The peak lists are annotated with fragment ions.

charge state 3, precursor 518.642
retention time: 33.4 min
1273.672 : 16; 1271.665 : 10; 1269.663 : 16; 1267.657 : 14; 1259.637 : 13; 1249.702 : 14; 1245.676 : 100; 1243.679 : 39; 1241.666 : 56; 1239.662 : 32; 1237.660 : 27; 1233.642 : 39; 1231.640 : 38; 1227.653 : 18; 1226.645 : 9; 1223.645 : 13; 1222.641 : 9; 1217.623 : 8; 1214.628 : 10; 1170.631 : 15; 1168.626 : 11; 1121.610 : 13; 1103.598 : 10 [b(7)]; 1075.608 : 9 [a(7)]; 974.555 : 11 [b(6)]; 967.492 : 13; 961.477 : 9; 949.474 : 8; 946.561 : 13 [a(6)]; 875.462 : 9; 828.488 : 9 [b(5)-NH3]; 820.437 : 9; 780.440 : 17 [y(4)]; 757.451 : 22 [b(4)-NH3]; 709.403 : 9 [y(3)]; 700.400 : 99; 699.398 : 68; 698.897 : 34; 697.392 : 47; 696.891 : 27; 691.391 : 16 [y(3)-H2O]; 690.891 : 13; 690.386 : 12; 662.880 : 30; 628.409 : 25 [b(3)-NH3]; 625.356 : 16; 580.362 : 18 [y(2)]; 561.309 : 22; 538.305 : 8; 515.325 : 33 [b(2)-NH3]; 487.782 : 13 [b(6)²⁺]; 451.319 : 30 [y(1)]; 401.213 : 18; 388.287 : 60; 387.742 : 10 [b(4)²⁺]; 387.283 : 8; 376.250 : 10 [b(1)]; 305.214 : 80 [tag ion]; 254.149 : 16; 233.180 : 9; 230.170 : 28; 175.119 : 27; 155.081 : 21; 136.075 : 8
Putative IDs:
1. [+304.2071]-ARIEAEEK[+304.2071] (prob. 0.99)
Formula: C55[13C]14H118N14[15N]4O21 | Monoisotopic mass: 1552.9070 Da | Matched intensity: 23% | Backbone bonds with an ion: 5 of 7 | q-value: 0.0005 | Taxon: Homo sapiens | Stretches of unproven order: R2-E4

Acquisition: The sample was sourced from Homo sapiens. Enzyme used for proteolysis: trypsin. Note that the data were acquired on Orbitrap Exploris 480 with HCD fragmentation.